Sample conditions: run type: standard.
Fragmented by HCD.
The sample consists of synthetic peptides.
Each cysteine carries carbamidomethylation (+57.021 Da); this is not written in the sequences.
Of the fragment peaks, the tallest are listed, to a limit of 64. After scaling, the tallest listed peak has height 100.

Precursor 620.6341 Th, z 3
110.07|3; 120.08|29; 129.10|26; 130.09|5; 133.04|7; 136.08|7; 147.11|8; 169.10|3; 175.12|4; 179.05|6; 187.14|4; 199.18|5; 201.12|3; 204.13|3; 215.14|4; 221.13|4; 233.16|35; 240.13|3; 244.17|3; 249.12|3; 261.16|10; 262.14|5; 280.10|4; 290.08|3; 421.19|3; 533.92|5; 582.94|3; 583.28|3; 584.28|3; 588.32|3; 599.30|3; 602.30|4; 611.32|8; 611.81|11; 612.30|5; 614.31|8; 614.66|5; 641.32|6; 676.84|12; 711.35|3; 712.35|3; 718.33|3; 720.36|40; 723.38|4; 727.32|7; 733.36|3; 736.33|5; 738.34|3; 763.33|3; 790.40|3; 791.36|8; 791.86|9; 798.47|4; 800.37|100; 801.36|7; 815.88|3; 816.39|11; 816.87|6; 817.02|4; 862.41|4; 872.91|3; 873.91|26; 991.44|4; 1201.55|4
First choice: LFCSACIERPNLHDK
How sure: 99%
Modified residues: only the fixed ones
Elemental formula: C79H126N24O24S2
Calculated mass: 1858.8818 Da
Intensity explained: 64%
Neutral mass: 1858.880 Da
Interpreted peaks:
800.37 → y13++
720.36 → y12++
233.16 → a2+
120.08 → imm F
129.10 → y1-H2O+
873.91 → y14++
676.84 → y11++
261.16 → b2+
791.86 → y13-NH3++
791.36 → b13-NH3++
147.11 → y1+
133.04 → imm C(cam)
641.32 → y10++
130.09 → y1-NH3+
533.92 → y13+++
262.14 → y2+
723.38 → y6+
582.94 → y14+++
711.35 → y12-H2O++
110.07 → imm H
421.19 → b3+